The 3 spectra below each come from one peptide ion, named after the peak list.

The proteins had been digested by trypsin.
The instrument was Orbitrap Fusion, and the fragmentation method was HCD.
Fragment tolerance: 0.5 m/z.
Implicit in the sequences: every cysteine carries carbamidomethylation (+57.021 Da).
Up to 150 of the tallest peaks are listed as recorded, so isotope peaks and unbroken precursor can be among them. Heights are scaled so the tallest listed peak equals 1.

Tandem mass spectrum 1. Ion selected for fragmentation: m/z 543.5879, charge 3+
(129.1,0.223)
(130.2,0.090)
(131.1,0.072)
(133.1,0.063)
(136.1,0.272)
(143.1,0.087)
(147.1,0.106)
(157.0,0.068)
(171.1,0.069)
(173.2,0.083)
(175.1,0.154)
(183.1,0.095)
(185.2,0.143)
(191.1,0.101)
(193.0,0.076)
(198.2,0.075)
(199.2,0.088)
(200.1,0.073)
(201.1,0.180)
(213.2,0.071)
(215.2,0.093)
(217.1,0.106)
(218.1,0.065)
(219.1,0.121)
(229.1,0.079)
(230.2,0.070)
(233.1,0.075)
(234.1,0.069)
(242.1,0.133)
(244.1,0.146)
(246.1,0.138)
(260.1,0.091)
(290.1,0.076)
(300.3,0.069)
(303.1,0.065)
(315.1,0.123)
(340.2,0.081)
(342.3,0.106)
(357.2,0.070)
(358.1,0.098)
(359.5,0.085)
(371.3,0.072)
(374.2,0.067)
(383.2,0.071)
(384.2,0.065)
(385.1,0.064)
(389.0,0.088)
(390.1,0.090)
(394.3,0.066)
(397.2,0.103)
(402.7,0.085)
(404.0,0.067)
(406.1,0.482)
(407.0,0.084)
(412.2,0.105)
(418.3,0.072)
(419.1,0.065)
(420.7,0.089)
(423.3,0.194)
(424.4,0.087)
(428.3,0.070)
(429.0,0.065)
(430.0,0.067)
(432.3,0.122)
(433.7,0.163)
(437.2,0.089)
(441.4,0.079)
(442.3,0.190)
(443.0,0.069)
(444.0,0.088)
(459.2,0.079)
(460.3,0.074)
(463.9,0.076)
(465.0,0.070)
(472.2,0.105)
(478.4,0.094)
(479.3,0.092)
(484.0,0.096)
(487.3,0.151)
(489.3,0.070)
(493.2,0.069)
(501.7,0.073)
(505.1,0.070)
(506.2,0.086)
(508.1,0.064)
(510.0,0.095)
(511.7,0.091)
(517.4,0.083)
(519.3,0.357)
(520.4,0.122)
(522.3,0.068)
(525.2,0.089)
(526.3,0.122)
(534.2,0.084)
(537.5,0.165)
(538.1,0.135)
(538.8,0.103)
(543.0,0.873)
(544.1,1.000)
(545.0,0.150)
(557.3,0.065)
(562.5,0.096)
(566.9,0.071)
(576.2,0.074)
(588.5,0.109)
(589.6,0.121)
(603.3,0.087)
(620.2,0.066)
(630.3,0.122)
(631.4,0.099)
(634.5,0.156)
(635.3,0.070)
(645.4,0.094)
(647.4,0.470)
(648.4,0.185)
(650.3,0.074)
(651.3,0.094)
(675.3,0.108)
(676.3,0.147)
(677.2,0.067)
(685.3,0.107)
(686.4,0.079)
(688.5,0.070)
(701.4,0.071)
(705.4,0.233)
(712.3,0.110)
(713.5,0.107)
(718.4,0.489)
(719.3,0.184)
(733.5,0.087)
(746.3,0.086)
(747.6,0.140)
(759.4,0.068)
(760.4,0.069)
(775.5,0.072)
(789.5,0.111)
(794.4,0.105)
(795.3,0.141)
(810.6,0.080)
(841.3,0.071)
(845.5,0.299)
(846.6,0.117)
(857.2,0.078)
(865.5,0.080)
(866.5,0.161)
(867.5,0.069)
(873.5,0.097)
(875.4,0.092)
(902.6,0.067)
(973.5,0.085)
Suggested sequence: ENNFYGSVAQLCAR
Match confidence: confident
Theoretical neutral mass: 1627.7413 Da | Error: +0.4 ppm | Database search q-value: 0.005
Fragment annotation:
- 718.4: y6
- 406.1: y3
- 647.4: y5
- 519.3: y4
- 136.1: imm. Y
- 648.4: y5 iso1
- 719.3: y6 iso1
- 537.5: prec-H2O+++
- 175.1: y1
- 244.1: b2
- 246.1: y2
- 520.4: y4 iso1
- 358.1: b3
- 651.3: b5-NH3
- 650.3: b5-H2O
- 505.1: b4

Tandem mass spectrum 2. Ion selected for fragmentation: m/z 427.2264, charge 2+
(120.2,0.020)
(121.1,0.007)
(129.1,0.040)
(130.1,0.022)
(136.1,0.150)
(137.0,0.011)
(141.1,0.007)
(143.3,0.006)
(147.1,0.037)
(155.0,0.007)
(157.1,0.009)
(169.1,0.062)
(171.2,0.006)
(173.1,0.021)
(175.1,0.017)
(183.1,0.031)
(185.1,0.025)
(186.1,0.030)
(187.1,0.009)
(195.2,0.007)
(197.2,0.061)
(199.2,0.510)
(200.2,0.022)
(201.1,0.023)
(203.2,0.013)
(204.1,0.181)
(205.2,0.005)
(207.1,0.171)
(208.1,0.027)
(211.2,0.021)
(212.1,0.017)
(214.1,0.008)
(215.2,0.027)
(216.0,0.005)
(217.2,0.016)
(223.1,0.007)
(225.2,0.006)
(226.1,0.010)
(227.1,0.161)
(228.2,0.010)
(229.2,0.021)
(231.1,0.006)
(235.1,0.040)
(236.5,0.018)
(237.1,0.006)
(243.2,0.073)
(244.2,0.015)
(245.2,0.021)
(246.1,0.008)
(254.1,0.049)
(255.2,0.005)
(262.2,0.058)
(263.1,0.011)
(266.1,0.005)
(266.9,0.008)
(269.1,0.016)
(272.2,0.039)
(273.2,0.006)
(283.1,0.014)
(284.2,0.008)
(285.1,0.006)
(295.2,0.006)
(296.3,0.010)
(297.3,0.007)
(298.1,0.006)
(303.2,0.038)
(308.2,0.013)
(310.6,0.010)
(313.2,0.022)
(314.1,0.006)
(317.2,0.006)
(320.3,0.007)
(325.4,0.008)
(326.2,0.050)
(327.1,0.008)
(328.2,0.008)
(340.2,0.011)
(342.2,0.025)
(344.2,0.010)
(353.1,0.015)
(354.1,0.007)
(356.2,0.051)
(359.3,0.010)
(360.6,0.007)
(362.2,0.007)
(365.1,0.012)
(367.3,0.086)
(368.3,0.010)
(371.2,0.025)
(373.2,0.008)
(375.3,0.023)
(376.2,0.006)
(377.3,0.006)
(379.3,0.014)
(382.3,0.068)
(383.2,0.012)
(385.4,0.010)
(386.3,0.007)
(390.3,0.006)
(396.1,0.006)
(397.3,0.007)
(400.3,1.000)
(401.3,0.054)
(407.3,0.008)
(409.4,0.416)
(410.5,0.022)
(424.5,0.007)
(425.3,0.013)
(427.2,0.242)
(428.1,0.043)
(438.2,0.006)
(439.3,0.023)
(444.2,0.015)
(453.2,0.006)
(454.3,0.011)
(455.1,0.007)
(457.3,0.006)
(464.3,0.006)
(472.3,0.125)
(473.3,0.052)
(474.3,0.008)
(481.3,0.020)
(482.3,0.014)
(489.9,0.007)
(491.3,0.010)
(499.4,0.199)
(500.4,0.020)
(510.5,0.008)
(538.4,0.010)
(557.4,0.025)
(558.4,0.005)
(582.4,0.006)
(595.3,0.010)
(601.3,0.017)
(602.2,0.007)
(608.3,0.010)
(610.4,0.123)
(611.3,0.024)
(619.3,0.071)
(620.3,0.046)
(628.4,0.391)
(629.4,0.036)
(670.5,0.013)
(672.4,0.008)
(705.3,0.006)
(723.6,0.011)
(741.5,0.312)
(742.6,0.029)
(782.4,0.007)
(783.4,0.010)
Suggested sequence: AYFPIDK
Match confidence: probable
Theoretical neutral mass: 852.4382 Da | Error: +0.1 ppm | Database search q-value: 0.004
Fragment annotation:
- 207.1: a2
- 136.1: imm. Y
- 472.3: y4
- 619.3: y5
- 382.3: b3
- 262.2: y2
- 473.3: y4 iso1
- 129.1: y1-H2O
- 235.1: b2
- 147.1: y1
- 375.3: y3
- 245.2: y2-NH3
- 120.2: imm. F
- 383.2: b3 iso1
- 376.2: y3 iso1

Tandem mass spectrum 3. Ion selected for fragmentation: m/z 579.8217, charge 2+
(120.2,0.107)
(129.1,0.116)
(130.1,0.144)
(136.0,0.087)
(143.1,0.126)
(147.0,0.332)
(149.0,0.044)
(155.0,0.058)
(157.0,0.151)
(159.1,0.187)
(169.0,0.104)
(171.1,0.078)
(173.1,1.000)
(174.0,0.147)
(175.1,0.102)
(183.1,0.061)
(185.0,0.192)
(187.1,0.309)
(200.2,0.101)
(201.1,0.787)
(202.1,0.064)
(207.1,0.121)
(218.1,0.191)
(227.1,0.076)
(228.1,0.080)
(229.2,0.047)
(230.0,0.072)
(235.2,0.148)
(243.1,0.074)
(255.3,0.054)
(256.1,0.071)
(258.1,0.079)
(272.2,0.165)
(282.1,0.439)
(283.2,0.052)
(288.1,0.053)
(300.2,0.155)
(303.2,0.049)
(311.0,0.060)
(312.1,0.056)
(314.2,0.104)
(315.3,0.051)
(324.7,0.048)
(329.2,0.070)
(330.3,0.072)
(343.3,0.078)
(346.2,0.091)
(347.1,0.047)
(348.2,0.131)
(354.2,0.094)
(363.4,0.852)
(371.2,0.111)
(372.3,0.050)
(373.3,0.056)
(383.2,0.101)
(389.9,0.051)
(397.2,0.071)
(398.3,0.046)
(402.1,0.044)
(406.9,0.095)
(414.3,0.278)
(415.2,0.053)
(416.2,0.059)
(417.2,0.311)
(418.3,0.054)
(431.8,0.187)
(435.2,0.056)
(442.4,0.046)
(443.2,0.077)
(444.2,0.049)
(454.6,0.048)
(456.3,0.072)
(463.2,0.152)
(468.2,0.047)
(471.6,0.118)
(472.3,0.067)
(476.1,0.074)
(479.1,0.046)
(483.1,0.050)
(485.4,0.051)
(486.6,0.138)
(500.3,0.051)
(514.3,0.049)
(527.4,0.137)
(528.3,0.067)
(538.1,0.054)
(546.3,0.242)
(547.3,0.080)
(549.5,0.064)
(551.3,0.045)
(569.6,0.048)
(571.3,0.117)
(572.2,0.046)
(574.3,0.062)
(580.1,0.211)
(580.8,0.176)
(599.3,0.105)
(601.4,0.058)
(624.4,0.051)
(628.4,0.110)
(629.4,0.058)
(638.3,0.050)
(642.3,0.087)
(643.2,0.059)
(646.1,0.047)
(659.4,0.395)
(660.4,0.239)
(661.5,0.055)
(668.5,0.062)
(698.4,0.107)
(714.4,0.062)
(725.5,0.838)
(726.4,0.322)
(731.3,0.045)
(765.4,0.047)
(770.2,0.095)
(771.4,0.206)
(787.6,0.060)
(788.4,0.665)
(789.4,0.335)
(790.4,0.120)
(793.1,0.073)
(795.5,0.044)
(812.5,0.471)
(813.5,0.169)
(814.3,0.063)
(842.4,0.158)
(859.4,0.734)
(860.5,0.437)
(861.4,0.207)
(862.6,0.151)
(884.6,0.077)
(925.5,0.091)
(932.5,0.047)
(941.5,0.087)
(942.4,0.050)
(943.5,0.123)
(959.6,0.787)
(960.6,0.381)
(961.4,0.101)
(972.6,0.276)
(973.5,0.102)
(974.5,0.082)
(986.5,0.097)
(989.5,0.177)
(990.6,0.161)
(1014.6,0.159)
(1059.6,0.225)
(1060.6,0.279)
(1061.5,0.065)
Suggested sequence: VSLAELEAQAK
Match confidence: confident
Theoretical neutral mass: 1157.6292 Da | Error: -0.3 ppm | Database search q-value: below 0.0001
Fragment annotation:
- 201.1: y2-NH3
- 859.4: y8
- 788.4: y7
- 282.1: b3-H2O
- 860.5: y8 iso1
- 659.4: y6
- 789.4: y7 iso1
- 147.0: y1
- 417.2: y4
- 187.1: b2
- 972.6: y9
- 546.3: y5
- 1059.6: y10
- 771.4: y7-NH3
- 218.1: y2
- 159.1: a2
- 272.2: a3
- 842.4: y8-NH3
- 300.2: b3
- 130.1: y1-NH3
- 129.1: y1-H2O
- 371.2: b4
- 973.5: y9 iso1
- 200.2: y2-H2O
- 346.2: y3
- 941.5: b9
- 642.3: y6-NH3
- 547.3: y5 iso1
- 343.3: a4
- 418.3: y4 iso1
- 500.3: b5
- 942.4: b9 iso1
- 795.5: b8-H2O